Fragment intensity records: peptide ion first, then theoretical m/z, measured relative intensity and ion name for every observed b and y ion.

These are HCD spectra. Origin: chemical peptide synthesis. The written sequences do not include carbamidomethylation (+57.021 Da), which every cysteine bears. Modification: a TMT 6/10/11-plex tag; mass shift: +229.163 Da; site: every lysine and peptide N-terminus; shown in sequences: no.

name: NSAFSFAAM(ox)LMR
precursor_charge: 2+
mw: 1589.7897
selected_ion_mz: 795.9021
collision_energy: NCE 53
msms:
- [175.119, 75, "y1"]
- [344.213, 71, "b1"]
- [431.245, 82, "b2"]
- [502.282, 100, "b3"]
- [649.351, 64, "b4"]
- [736.383, 75, "b5"]
- [883.451, 22, "b6"]
- [954.488, 19, "b7"]
- [1025.525, 6, "b8"]

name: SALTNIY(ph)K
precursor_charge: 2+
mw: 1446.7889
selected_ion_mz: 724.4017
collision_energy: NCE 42
msms:
- [317.202, 72, "b1"]
- [376.276, 50, "y1"]
- [388.239, 100, "b2"]
- [501.323, 59, "b3"]
- [602.371, 32, "b4"]
- [619.305, 38, "y2"]
- [716.414, 59, "b5"]
- [732.389, 16, "y3"]
- [846.432, 13, "y4"]
- [947.480, 13, "y5"]
- [1060.564, 4, "y6"]
- [1072.528, 3, "b7"]
- [1131.601, 3, "y7"]

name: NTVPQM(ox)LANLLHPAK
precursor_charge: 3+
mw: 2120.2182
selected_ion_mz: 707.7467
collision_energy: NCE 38
msms:
- [272.686, 6, "y3++"]
- [341.216, 12, "y4++"]
- [344.213, 3, "b1"]
- [376.276, 24, "y1"]
- [445.261, 9, "b2"]
- [447.313, 16, "y2"]
- [544.366, 100, "y3"]
- [681.424, 14, "y4"]
- [769.441, 9, "b5"]
- [789.455, 2, "y12++"]
- [794.509, 6, "y5"]
- [907.593, 1, "y6"]
- [916.476, 4, "b6"]
- [1021.636, 1, "y7"]
- [1029.560, 1, "b7"]
- [1100.597, 1, "b8"]
- [1214.640, 2, "b9"]
- [1327.724, 1, "b10"]
- [1440.808, 1, "b11"]

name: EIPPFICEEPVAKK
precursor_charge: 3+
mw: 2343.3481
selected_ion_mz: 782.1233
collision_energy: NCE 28
msms:
- [359.213, 44, "b1"]
- [367.270, 3, "y2++"]
- [376.276, 15, "y1"]
- [402.789, 10, "y3++"]
- [472.297, 100, "b2"]
- [500.850, 88, "y5++"]
- [565.371, 18, "y6++"]
- [569.350, 7, "b3"]
- [629.892, 4, "y7++"]
- [709.908, 11, "y8++"]
- [733.534, 6, "y2"]
- [766.450, 5, "y9++"]
- [804.571, 9, "y3"]
- [813.471, 16, "b5"]
- [839.984, 1, "y10++"]
- [888.510, 6, "y11++"]
- [903.639, 1, "y4"]
- [926.555, 10, "b6"]
- [937.036, 44, "y12++"]
- [985.047, 2, "b13++"]
- [993.579, 3, "y13++"]
- [1000.692, 19, "y5"]
- [1129.734, 3, "y6"]
- [1215.628, 2, "b8"]
- [1344.671, 5, "b9"]
- [1418.808, 2, "y8"]

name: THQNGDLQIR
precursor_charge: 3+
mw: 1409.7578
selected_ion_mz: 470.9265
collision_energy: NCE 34
msms:
- [175.119, 40, "y1"]
- [234.642, 22, "b2++"]
- [288.203, 18, "y2"]
- [298.671, 44, "b3++"]
- [331.218, 31, "b1"]
- [355.693, 17, "b4++"]
- [384.204, 8, "b5++"]
- [416.262, 27, "y3"]
- [441.717, 31, "b6++"]
- [468.277, 100, "b2"]
- [472.251, 4, "y8++"]
- [498.259, 5, "b7++"]
- [529.346, 59, "y4"]
- [562.288, 4, "b8++"]
- [644.373, 18, "y5"]
- [701.394, 46, "y6"]
- [815.437, 44, "y7"]
- [943.496, 4, "y8"]

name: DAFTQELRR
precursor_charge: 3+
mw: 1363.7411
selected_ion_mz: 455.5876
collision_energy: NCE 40
msms:
- [166.114, 1, "y2++"]
- [175.119, 85, "y1"]
- [222.656, 24, "y3++"]
- [287.177, 2, "y4++"]
- [331.220, 2, "y2"]
- [345.197, 50, "b1"]
- [351.206, 4, "y5++"]
- [401.730, 4, "y6++"]
- [416.234, 100, "b2"]
- [444.304, 6, "y3"]
- [475.264, 6, "y7++"]
- [510.783, 25, "y8++"]
- [563.303, 48, "b3"]
- [573.347, 3, "y4"]
- [664.350, 11, "b4"]
- [792.409, 6, "b5"]
- [802.453, 4, "y6"]
- [921.452, 5, "b6"]

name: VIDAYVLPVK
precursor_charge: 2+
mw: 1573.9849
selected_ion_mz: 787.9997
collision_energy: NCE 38
msms:
- [329.239, 51, "b1"]
- [376.276, 46, "y1"]
- [442.323, 17, "b2"]
- [475.344, 4, "y2"]
- [557.350, 56, "b3"]
- [572.397, 100, "y3"]
- [628.387, 26, "b4"]
- [685.481, 26, "y4"]
- [784.549, 8, "y5"]
- [791.450, 35, "b5"]
- [890.518, 28, "b6"]
- [947.613, 5, "y6"]
- [1003.603, 17, "b7"]
- [1018.650, 7, "y7"]
- [1133.677, 3, "y8"]
- [1246.761, 3, "y9"]

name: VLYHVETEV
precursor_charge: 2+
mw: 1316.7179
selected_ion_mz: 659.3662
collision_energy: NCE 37
msms:
- [247.129, 1, "y2"]
- [329.239, 8, "b1"]
- [348.177, 3, "y3"]
- [371.726, 100, "b4++"]
- [421.260, 21, "b5++"]
- [442.323, 23, "b2"]
- [485.782, 32, "b6++"]
- [536.305, 8, "b7++"]
- [600.827, 5, "b8++"]
- [605.386, 96, "b3"]
- [742.445, 32, "b4"]
- [841.513, 5, "b5"]
- [970.556, 3, "b6"]

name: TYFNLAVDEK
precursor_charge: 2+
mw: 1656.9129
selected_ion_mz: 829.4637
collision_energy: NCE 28
msms:
- [331.218, 29, "b1"]
- [376.276, 32, "y1"]
- [494.281, 25, "b2"]
- [505.318, 100, "y2"]
- [620.345, 29, "y3"]
- [641.350, 20, "b3"]
- [719.414, 23, "y4"]
- [755.393, 22, "b4"]
- [790.451, 37, "y5"]
- [868.477, 30, "b5"]
- [903.535, 11, "y6"]
- [939.514, 21, "b6"]
- [1017.578, 17, "y7"]
- [1038.582, 15, "b7"]
- [1153.609, 48, "b8"]
- [1164.646, 12, "y8"]
- [1282.652, 10, "b9"]
- [1327.710, 12, "y9"]

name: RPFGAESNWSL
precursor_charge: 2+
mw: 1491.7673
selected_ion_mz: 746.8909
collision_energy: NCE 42
msms:
- [132.102, 30, "y1"]
- [219.134, 38, "y2"]
- [379.729, 9, "b5++"]
- [386.271, 73, "b1"]
- [444.250, 69, "b6++"]
- [487.766, 45, "b7++"]
- [544.788, 100, "b8++"]
- [630.393, 4, "b3"]
- [637.828, 8, "b9++"]
- [687.414, 12, "b4"]
- [758.451, 8, "b5"]
- [887.494, 29, "b6"]
- [974.526, 19, "b7"]
- [1088.569, 86, "b8"]

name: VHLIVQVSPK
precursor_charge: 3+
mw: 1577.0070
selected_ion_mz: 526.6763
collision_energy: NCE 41
msms:
- [233.652, 14, "b2++"]
- [237.168, 16, "y2++"]
- [280.684, 2, "y3++"]
- [290.194, 35, "b3++"]
- [329.239, 19, "b1"]
- [346.736, 23, "b4++"]
- [376.276, 47, "y1"]
- [396.271, 8, "b5++"]
- [460.300, 2, "b6++"]
- [466.298, 100, "b2"]
- [473.328, 80, "y2"]
- [560.361, 33, "y3"]
- [579.382, 78, "b3"]
- [659.429, 16, "y4"]
- [692.466, 28, "b4"]
- [787.488, 4, "y5"]
- [791.534, 11, "b5"]
- [886.556, 3, "y6"]
- [919.593, 3, "b6"]

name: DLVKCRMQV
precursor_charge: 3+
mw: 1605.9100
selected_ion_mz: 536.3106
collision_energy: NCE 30
msms:
- [118.086, 11, "y1"]
- [345.197, 78, "b1"]
- [457.807, 100, "b4++"]
- [525.791, 22, "y6++"]
- [537.823, 33, "b5++"]
- [557.350, 11, "b3"]
- [631.867, 100, "y8++"]
- [681.393, 22, "b7++"]

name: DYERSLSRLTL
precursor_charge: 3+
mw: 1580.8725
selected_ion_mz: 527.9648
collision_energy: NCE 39
msms:
- [132.102, 26, "y1"]
- [233.150, 29, "y2"]
- [345.197, 100, "b1"]
- [397.206, 47, "b4++"]
- [440.722, 13, "b5++"]
- [473.296, 26, "y8++"]
- [497.264, 21, "b6++"]
- [502.335, 3, "y4"]
- [508.260, 66, "b2"]
- [537.817, 4, "y9++"]
- [540.780, 28, "b7++"]
- [589.367, 51, "y5"]
- [619.349, 74, "y10++"]
- [637.303, 45, "b3"]
- [702.451, 18, "y6"]
- [789.483, 47, "y7"]
- [1080.552, 3, "b7"]